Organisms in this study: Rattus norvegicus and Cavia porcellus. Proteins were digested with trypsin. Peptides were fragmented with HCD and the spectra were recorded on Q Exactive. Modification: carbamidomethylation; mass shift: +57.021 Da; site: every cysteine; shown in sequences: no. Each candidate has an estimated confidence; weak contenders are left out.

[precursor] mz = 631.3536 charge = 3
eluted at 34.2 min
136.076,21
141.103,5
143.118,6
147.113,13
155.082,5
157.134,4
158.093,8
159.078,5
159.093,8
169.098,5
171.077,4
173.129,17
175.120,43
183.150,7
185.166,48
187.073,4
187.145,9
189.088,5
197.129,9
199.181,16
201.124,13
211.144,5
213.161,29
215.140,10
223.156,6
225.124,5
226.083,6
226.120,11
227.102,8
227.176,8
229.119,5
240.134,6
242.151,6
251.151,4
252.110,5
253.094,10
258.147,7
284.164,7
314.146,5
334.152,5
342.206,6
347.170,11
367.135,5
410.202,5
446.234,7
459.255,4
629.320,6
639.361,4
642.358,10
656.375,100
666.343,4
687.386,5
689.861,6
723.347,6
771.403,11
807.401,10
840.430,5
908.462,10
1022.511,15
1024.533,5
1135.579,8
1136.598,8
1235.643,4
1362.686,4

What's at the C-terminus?
That is arginine (R).

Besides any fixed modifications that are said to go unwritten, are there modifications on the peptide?
The answer is no.

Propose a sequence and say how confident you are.
#1 LVTSIGSVINHDPIVGDR (99%)

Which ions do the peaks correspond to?
y1-NH3 (158.093); internal TS-H2O (171.077); internal VT-CO (173.129); y1 (175.120); internal PI-CO (183.150); a2 (185.166); internal TS (189.088); internal VT (201.124); internal PI (211.144); b2 (213.161); internal SIG-H2O (240.134); internal NH (252.110); internal HD (253.094); internal SIG (258.147); y3 (347.170); internal NHD (367.135); y4 (446.234); y6 (656.375); y13²⁺ (689.861); y7 (771.403); y8 (908.462); y9 (1022.511); y10 (1135.579)

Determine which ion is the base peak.
m/z 656.375 is assigned as y6, that is, the last 6 residues (PIVGDR), charge 1+.